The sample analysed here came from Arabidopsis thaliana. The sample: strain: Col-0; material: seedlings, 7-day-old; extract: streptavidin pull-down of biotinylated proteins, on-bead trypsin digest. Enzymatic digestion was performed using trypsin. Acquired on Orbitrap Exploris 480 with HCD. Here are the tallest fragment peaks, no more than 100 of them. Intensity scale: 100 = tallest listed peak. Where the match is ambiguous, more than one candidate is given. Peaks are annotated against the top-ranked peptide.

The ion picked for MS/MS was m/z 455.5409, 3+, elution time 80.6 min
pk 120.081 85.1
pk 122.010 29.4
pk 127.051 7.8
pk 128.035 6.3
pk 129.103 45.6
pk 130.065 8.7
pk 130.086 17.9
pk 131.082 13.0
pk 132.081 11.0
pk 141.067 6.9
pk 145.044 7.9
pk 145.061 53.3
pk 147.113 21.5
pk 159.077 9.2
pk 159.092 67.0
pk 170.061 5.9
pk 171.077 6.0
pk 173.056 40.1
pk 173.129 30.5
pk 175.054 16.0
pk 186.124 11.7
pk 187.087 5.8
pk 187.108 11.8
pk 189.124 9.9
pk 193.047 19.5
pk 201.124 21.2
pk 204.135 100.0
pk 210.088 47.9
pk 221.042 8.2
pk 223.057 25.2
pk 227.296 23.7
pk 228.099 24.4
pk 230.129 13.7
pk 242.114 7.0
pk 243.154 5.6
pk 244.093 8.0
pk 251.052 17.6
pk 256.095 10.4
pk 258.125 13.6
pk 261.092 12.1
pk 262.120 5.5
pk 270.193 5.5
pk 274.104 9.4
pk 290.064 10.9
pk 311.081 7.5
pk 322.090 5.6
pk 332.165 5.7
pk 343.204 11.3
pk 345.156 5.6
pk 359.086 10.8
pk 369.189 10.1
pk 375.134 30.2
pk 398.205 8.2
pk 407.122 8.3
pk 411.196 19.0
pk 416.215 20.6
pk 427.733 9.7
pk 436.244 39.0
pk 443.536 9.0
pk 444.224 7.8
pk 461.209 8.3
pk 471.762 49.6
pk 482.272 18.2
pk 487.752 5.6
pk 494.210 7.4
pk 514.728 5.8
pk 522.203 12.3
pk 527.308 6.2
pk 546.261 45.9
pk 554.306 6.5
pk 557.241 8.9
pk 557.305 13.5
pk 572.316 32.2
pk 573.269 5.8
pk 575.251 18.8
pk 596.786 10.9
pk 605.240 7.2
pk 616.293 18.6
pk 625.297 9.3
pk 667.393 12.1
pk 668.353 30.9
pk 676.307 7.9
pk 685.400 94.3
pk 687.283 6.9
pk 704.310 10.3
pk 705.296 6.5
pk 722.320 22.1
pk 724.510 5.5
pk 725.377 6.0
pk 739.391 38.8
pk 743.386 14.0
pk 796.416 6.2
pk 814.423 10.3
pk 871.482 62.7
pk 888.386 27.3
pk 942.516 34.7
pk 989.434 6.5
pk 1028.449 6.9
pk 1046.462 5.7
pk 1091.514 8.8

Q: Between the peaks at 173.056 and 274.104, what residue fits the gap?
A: The step is 101.048; threonine (T) has residue mass 101.048 and matches it.

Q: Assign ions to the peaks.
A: {"y1 +K": 147.113, "y2 +G": 204.135, "y4 +PD": 416.215, "y5 +R": 572.316, "y6 +L": 685.400, "y6 2+": 343.204, "y7 +W": 871.482, "y7 2+": 436.244, "y8 +A": 942.516, "y8 2+": 471.762, "y9 +C[+45.9877]": 1091.514, "y9 2+": 546.261, "y10 2+ +T": 596.786, "y11 2+ +G": 625.297, "b2 +N[+0.9840]G": 173.056, "b3 +T": 274.104, "b9": 1046.462, "y1-H2O": 129.103, "y1-NH3": 130.086, "y2-H2O": 186.124, "y2-NH3": 187.108, "y4-H2O": 398.205, "y5-H2O": 554.306, "y6-H2O": 667.393, "y7-NH3 2+": 427.733, "y11-H2O 2+": 616.293, "b3-H2O": 256.095, "b9-H2O": 1028.449, "b9-H2O 2+": 514.728, "a2": 145.061, "int. GT-CO": 131.082, "int. GT-H2O": 141.067, "int. GT": 159.077, "int. C[+45.9877]A-CO": 193.047, "int. C[+45.9877]A": 221.042, "int. TC[+45.9877]-CO": 223.057, "int. AW-CO": 230.129, "int. TC[+45.9877]": 251.052, "int. AW": 258.125, "int. LR": 270.193, "int. TC[+45.9877]A": 322.090, "int. RPD": 369.189, "int. C[+45.9877]AW": 407.122, "int. LRPD": 482.272, "int. AWLR": 527.308, "imm W": 159.092}

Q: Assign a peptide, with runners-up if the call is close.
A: N[+0.9840]GTC[+45.9877]AWLRPDGK - 99%

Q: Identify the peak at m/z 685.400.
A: You are looking at y6 at m/z 685.400, which corresponds to the last 6 residues (LRPDGK), charge 1+.